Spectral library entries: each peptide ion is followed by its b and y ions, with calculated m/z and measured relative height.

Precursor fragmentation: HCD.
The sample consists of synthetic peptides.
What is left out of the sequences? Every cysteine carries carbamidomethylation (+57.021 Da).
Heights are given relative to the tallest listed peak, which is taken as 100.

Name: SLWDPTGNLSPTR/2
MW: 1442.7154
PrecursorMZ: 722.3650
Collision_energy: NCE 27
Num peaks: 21
175.119 1 y1
201.123 19 b2
373.219 12 y3
387.203 8 b3
460.251 12 y4
471.754 49 y9^2+
502.230 17 b4
529.267 7 y10^2+
573.336 4 y5
599.282 1 b5
622.307 15 y11^2+
687.378 3 y6
700.330 1 b6
744.400 9 y7
845.448 8 y8
871.394 2 b8
942.500 100 y9
984.479 2 b9
1057.527 38 y10
1071.510 2 b10
1243.607 12 y11

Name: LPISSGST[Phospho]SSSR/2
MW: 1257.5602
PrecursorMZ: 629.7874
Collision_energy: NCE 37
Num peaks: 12
175.119 15 y1
211.144 100 b2
262.151 7 y2
324.228 7 b3
349.183 7 y3
411.260 7 b4
436.215 33 y4
573.245 9 y11^2+
761.283 9 y7
848.315 15 y8
935.347 62 y9
1048.431 19 y10

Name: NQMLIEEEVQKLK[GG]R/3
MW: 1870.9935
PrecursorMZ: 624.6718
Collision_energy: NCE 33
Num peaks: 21
175.119 14 y1
243.109 65 b2
374.149 25 b3
393.751 2 y5^2+
417.257 15 y2
443.285 6 y6^2+
507.806 10 y7^2+
530.341 26 y3
572.328 23 y8^2+
636.849 66 y9^2+
658.436 28 y4
693.391 100 y10^2+
749.933 83 y11^2+
786.494 38 y5
815.453 72 y12^2+
879.483 1 y13^2+
885.563 23 y6
1014.605 17 y7
1143.648 17 y8
1272.691 23 y9
1385.775 6 y10

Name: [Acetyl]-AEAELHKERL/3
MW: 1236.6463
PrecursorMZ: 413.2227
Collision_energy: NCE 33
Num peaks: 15
132.102 3 y1
209.126 3 y3^2+
243.098 9 b2
288.203 21 y2
341.703 100 y5^2+
398.245 46 y6^2+
417.246 41 y3
462.767 26 y7^2+
498.285 65 y8^2+
545.341 99 y4
562.807 42 y9^2+
682.399 91 y5
795.484 28 y6
924.526 7 y7
995.563 3 y8

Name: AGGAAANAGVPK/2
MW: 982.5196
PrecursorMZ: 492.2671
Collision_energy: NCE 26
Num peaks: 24
129.066 12 b2
147.113 4 y1
186.087 30 b3
244.166 100 y2
257.124 42 b4
328.162 28 b5
343.234 5 y3
364.208 9 y8^2+
399.199 10 b6
399.727 6 y9^2+
400.255 8 y4
428.238 8 y10^2+
456.749 7 y11^2+
471.293 8 y5
513.242 2 b7
584.279 2 b8
585.336 28 y6
641.300 2 b9
656.373 61 y7
727.410 68 y8
740.369 14 b10
798.447 8 y9
855.468 11 y10
912.490 6 y11

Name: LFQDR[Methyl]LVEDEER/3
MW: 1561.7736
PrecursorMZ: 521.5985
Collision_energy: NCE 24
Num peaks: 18
261.160 12 b2
304.162 3 y2
337.685 1 b5^2+
389.218 1 b3
394.227 3 b6^2+
433.204 2 y3
443.761 3 b7^2+
508.282 1 b8^2+
530.275 2 y8^2+
548.231 4 y4
587.789 14 y9^2+
651.818 100 y10^2+
674.362 1 b5
677.274 14 y5
725.352 38 y11^2+
776.342 3 y6
787.446 3 b6
886.515 1 b7

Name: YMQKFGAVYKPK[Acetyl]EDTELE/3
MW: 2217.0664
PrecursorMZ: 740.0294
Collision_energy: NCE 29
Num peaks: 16
148.060 100 y1
261.145 76 y2
295.111 11 b2
423.170 20 b3
551.265 6 b4
647.314 6 y10^2+
698.333 15 b5
806.913 12 b13^2+
826.392 18 b7
864.427 20 b14^2+
914.951 19 b15^2+
925.460 18 b8
979.472 51 b16^2+
1036.014 7 b17^2+
1088.523 18 b9
1216.618 15 b10

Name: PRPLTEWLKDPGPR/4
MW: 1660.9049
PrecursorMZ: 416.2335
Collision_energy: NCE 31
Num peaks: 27
175.119 4 y1
213.627 13 y4^2+
232.653 4 b4^2+
254.161 17 b2
271.140 2 y5^2+
272.172 14 y2
283.176 4 b5^2+
329.193 12 y3
335.188 4 y6^2+
347.698 2 b6^2+
351.214 2 b3
391.730 4 y7^2+
412.896 1 b10^3+
426.246 100 y4
440.737 1 b7^2+
464.298 17 b4
484.769 5 y8^2+
541.273 8 y5
549.291 2 y9^2+
565.346 6 b5
599.814 1 y10^2+
618.840 6 b10^2+
669.368 7 y6
694.388 13 b6
782.452 5 y7
880.468 4 b7
993.552 2 b8

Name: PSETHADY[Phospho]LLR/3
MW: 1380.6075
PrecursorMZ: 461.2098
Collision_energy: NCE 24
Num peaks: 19
175.119 3 y1
185.092 3 b2
276.624 10 b5^2+
288.203 2 y2
312.143 4 b6^2+
369.656 3 b7^2+
401.287 1 y3
415.694 7 y6^2+
484.223 10 y7^2+
491.171 4 b8^2+
534.747 13 y8^2+
552.241 3 b5
599.269 11 y9^2+
642.785 100 y10^2+
644.317 5 y4
759.344 10 y5
830.381 12 y6
967.440 1 y7
1094.419 1 b9

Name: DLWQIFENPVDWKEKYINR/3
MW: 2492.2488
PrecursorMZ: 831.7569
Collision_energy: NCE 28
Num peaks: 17
175.119 9 y1
229.118 16 b2
415.198 16 b3
543.256 16 b4
568.814 6 y8^2+
626.328 3 y9^2+
656.340 9 b5
724.388 22 y11^2+
781.410 25 y12^2+
803.409 9 b6
822.447 16 y6
845.931 28 y13^2+
919.465 100 y14^2+
976.007 91 y15^2+
1040.036 41 y16^2+
1133.076 9 y17^2+
1136.621 6 y8